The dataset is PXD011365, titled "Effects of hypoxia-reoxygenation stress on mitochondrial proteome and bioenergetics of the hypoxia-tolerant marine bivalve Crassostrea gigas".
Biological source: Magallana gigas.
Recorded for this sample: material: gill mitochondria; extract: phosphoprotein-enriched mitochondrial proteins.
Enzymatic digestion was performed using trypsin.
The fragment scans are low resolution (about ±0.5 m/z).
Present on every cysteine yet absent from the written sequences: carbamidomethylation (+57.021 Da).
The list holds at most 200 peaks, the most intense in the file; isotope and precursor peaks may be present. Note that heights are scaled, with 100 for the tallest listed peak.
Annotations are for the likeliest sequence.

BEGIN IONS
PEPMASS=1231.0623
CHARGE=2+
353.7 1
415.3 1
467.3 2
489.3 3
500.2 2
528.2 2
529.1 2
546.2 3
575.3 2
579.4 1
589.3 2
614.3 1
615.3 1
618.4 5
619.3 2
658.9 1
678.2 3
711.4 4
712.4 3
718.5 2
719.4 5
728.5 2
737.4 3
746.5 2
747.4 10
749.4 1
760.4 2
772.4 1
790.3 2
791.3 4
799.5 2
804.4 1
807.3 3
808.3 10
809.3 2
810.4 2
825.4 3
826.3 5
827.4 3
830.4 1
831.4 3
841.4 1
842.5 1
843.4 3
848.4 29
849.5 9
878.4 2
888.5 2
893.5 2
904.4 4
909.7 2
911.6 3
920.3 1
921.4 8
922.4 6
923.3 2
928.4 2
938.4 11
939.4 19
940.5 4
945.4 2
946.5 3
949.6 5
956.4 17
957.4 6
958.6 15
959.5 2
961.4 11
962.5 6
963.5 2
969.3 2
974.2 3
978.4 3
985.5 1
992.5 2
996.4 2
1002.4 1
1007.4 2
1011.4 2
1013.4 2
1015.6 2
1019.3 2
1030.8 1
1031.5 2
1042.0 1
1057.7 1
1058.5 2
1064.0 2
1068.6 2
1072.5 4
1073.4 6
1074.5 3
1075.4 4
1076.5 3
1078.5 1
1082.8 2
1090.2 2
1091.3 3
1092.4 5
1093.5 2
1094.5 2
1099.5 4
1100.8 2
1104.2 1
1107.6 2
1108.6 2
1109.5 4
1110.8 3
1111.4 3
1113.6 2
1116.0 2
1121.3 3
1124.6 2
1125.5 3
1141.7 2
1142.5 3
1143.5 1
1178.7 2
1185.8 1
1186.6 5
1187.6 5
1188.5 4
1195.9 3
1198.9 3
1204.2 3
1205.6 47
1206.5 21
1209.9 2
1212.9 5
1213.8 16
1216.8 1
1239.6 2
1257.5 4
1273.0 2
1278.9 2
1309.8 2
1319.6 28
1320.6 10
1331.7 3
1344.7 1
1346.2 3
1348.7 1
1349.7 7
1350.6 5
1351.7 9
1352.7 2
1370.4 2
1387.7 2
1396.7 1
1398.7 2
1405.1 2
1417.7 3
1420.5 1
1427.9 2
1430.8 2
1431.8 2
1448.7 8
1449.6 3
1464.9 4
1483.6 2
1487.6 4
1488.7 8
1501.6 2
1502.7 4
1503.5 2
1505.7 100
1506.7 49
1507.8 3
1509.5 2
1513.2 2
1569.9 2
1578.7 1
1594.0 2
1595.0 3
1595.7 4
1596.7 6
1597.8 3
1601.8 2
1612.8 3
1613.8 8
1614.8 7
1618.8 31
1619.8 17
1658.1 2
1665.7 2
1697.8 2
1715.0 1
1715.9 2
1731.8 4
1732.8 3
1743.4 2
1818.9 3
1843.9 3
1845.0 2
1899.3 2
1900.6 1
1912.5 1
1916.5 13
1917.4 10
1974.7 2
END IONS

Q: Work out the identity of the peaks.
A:
* 489.3 = y4
* 618.4 = y5 +E
* 747.4 = y6 +E
* 848.4 = y7 +T
* 961.4 = y8 +L
* 1205.6 = y10 +PF
* 1319.6 = y11 +N
* 1448.7 = y12 +E
* 1505.7 = y13 +G
* 1618.8 = y14 +I
* 1731.8 = y15 +L
* 1818.9 = y16 +S
* 958.6 = y17 2+ +P
* 546.2 = b5
* 843.4 = b8 +PSL
* 956.4 = b9 +I
* 1013.4 = b10 +G
* 1142.5 = b11 +E
* 1613.8 = b15
* 1843.9 = b17 +TE
* 1487.6 = y13-H2O
* 1488.7 = y13-NH3
* 528.2 = b5-H2O
* 825.4 = b8-H2O
* 826.3 = b8-NH3
* 938.4 = b9-H2O
* 939.4 = b9-NH3
* 1125.5 = b11-NH3
* 1595.7 = b15-H2O
* 1596.7 = b15-NH3
* 1697.8 = b16-NH3
* 928.4 = a9
* 619.3 = y5 M+1
* 827.4 = b8-NH3 M+1
* 849.5 = y7 M+1
* 940.5 = b9-NH3 M+1
* 957.4 = b9 M+1
* 962.5 = y8 M+1
* 1143.5 = b11 M+1
* 1206.5 = y10 M+1
* 1320.6 = y11 M+1
* 1449.6 = y12 M+1
* 1506.7 = y13 M+1
* 1597.8 = b15-NH3 M+1
* 1614.8 = b15 M+1
* 1619.8 = y14 M+1
* 1732.8 = y15 M+1
* 1845.0 = b17 M+1

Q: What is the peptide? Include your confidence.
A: SDDNNPSLIGENPFLTEENAER
Reliability: confident, 99%

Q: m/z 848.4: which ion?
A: The ion observed at m/z 848.4 is y7. It represents the last 7 residues (TEENAER), charge 1+.

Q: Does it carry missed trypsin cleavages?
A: Zero missed sites.

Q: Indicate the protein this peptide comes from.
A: Chaperone activity of bc1 complex-like, mitochondrial (CGI_10013295, K1Q3G8), residues 267 to 288; the same sequence is also encoded elsewhere (other genes: 3).